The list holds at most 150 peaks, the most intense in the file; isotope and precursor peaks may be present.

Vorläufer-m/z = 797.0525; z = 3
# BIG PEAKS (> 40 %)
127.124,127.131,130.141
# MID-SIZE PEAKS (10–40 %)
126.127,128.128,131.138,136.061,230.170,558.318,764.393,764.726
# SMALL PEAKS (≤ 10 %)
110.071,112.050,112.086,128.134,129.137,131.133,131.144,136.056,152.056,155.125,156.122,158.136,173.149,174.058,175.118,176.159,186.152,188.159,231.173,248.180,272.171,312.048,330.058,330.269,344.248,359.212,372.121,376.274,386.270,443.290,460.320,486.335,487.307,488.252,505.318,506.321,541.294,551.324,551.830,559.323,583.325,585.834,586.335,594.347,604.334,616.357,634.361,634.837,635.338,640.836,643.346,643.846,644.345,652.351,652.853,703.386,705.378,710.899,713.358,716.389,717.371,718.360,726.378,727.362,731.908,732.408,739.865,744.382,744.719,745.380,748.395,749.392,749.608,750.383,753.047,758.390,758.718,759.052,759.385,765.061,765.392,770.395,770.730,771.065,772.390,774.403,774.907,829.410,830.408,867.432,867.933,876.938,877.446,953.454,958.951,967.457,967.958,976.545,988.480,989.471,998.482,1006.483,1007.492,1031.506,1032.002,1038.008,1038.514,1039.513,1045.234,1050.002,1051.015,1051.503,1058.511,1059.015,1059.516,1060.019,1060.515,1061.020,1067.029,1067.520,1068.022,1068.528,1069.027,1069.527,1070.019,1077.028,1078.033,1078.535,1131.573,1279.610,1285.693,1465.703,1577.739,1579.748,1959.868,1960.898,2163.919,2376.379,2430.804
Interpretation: (tmt)-RGDGEK(tmt)S(ph)DEENEEK(tmt)
Estimated probability: 0.99
Modifications: a TMT 6/10/11-plex tag on the N-terminus, a TMT 6/10/11-plex tag on K6, phosphorylation on S7 and a TMT 6/10/11-plex tag on K14
Precursor error: -2.4 ppm
Intensity explained: 66%
Backbone bonds with an ion: 10 of 13
Stretches of unproven order: G4-E5, S7-D8
Fragment assignments: 112.086 is imm R-NH3 | 126.127 is tag reporter | 127.124 is tag reporter | 127.131 is tag reporter | 128.128 is tag reporter | 128.134 is tag reporter | 129.137 is tag reporter | 130.141 is tag reporter | 131.133 is tag reporter | 131.138 is tag reporter | 131.144 is tag reporter | 230.170 is intact tag | 231.173 is intact tag M+1 | 376.274 is y1+ | 386.270 is b1+ | 443.290 is b2+ | 487.307 is y2-H2O+ | 505.318 is y2+ | 506.321 is y2+ M+1 | 541.294 is b3-NH3+ | 551.324 is b6++ | 551.830 is b6++ M+1 | 558.318 is b3+ | 559.323 is b3+ M+1 | 585.834 is b7-H3PO4++ | 586.335 is b7-H3PO4++ M+1 | 616.357 is y3-H2O+ | 634.361 is y3+ | 643.346 is b8-H3PO4++ | 643.846 is b8-H3PO4++ M+1 | 644.345 is b8-H3PO4++ M+2 | 716.389 is a5+ | 726.378 is b5-H2O+ | 727.362 is b5-NH3+ | 744.382 is b5+ | 745.380 is b5+ M+1 | 748.395 is y4+ | 749.392 is y4+ M+1 | 764.393 is precursor-H3PO4+++ | 764.726 is precursor-H3PO4+++ M+1 | 765.061 is precursor-H3PO4+++ M+2 | 765.392 is precursor-H3PO4+++ M+3 | 772.390 is b10-H3PO4++ | 774.403 is y9-H3PO4++ | 774.907 is y9-H3PO4++ M+1 | 829.410 is b11-H3PO4++ | 867.432 is y11-H3PO4++ | 867.933 is y11-H3PO4++ M+1 | 953.454 is y13-H3PO4++ | 988.480 is y6-H2O+ | 989.471 is y6-NH3+ | 1006.483 is y6+ | 1007.492 is y6+ M+1 | 1285.693 is b8-H3PO4+

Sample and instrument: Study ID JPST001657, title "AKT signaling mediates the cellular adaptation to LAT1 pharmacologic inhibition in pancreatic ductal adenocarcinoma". The material is from Homo sapiens. Cell lysates digested, labelled with tandem mass tags, phosphopeptides enriched by immobilized metal affinity chromatography (stepwise elution fractions); LC-MS/MS on a Q Exactive with MS2-based TMT quantitation. Protein cleavage by trypsin. The mass spectrometer was Q Exactive.